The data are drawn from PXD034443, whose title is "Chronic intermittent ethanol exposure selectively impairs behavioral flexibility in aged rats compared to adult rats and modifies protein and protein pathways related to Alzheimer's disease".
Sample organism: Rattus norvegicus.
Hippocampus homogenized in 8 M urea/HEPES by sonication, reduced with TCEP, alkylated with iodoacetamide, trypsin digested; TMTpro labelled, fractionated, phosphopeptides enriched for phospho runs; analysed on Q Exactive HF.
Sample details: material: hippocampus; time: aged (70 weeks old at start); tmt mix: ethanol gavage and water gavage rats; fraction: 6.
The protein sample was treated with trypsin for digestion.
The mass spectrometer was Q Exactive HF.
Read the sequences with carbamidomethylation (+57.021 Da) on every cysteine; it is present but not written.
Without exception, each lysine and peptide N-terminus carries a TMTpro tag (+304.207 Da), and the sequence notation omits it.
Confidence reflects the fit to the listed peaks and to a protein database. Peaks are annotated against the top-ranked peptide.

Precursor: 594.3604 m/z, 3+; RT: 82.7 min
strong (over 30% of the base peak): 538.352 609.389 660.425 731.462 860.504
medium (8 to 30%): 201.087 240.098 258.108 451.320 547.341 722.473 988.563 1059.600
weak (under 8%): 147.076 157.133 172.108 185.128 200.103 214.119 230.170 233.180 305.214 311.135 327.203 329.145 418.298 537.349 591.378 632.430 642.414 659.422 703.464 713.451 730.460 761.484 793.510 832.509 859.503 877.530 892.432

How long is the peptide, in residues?
Its length is 11 residues.

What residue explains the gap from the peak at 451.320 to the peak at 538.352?
The separation is 87.032, consistent with serine (S) at residue mass 87.032.

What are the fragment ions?
451.320  y1 +K
538.352  y2 +S
609.389  y3 +A
722.473  y4 +L
793.510  y5 +A
418.298  b1 +L
547.341  b2 +E
660.425  b3 +L
731.462  b4 +A
860.504  b5 +E
988.563  b6 +Q
1059.600  b7 +A
591.378  y3-18
642.414  b3-18
713.451  b4-18
632.430  a3
703.464  a4
832.509  a5
157.133  int LA-28
172.108  int QA-28
185.128  int LA
200.103  int QA
201.087  int AE
240.098  int EQ-18
258.108  int EQ
311.135  int AEQ-18
329.145  int AEQ
305.214  cleaved tag

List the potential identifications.
* LELAEQALASK - confident, 99%

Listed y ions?
y1, y2, y3, y4 and y5.

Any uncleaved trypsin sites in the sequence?
Count: 0.

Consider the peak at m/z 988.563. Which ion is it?
The m/z 988.563 peak is b6, meaning the first 6 residues (LELAEQ), charge 1+.

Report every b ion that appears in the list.
b1, b2, b3, b4, b5, b6 and b7.